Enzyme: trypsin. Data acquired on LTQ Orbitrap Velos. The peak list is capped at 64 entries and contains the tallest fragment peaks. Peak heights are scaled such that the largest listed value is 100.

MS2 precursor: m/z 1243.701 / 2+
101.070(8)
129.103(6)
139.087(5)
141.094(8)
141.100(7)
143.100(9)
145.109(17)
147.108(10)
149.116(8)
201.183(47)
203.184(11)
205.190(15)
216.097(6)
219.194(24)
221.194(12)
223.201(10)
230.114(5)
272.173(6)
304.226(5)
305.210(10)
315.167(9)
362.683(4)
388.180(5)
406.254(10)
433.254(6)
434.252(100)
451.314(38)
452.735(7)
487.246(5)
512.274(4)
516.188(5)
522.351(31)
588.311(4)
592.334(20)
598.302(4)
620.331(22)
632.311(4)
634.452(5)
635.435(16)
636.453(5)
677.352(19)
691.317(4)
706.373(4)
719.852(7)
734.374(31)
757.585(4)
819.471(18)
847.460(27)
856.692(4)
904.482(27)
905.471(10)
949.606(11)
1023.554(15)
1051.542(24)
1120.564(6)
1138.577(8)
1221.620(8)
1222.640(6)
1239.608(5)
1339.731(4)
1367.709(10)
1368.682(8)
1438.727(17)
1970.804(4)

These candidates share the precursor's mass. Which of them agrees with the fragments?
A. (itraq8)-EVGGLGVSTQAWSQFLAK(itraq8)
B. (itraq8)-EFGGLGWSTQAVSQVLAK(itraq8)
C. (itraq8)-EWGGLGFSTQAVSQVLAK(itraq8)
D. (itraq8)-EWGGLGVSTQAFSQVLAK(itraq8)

Result: C, (itraq8)-EWGGLGFSTQAVSQVLAK(itraq8).

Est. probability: 99%
Ion assignments:
Q immonium 101.07
internal SQ 216.10
internal TQ 230.11
tag ion 305.21
internal VSQ 315.17
internal STQA 388.18
a1 406.25
b1 434.25
y1 451.31
y2 522.35
a2 592.33
b2 620.33
y3 635.44
b3 677.35
b4 734.37
b5 847.46
b6 904.48
y6 949.61
a7 1023.55
b7 1051.54
b8-H2O 1120.56
b8 1138.58
b9-H2O 1221.62
b9 1239.61
b10 1367.71
b11 1438.73